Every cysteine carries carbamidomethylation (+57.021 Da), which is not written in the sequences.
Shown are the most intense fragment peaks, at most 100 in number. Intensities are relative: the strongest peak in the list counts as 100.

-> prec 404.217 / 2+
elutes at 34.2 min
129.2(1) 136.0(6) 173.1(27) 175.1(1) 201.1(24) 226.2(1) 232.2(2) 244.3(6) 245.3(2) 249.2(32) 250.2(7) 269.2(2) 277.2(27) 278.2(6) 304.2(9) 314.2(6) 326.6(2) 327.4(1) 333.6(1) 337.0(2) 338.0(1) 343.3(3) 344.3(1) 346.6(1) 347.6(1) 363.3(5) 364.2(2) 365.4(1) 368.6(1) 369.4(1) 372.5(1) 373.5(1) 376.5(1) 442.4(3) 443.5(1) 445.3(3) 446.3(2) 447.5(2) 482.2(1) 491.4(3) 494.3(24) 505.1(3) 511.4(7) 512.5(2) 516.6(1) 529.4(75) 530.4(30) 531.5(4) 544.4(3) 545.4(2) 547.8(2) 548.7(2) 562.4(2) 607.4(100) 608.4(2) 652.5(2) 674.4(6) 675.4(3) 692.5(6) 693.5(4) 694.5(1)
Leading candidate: TVIMMGR
Est. probability: 95%
Modifications: none
Formula: C33H62N10O9S2
Calculated monoisotopic mass: 806.4143 Da
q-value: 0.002
Source protein: Elongation factor 2 (EF2, Q9M655)
Precursor neutral mass: 806.419 Da
Order taken from the database: T1-V2, M5-R7
Peak assignments: 363.3 [y3] | 494.3 [y4] | 607.4 [y5] | 304.2 [y5^2] | 201.1 [b2] | 314.2 [b3] | 445.3 [b4] | 173.1 [a2] | 608.4 [y5+i]

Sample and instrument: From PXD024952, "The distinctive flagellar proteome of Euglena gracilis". The sample analysed here came from Euglena gracilis. Proteomic study of the flagella and pellicle of the photosynthetic protist Euglena gracilis. Isolated flagellar and pellicle fractions were each compared with whole cell lysate, three replicates each, to find proteins enriched in each fraction. Recorded for this sample: strain: Z1; medium: Hutner's medium; material: flagellar fraction. The proteins were cleaved with trypsin. Recorded with CID fragmentation (instrument: LTQ Orbitrap Velos). Fragment tolerance: 0.5 m/z.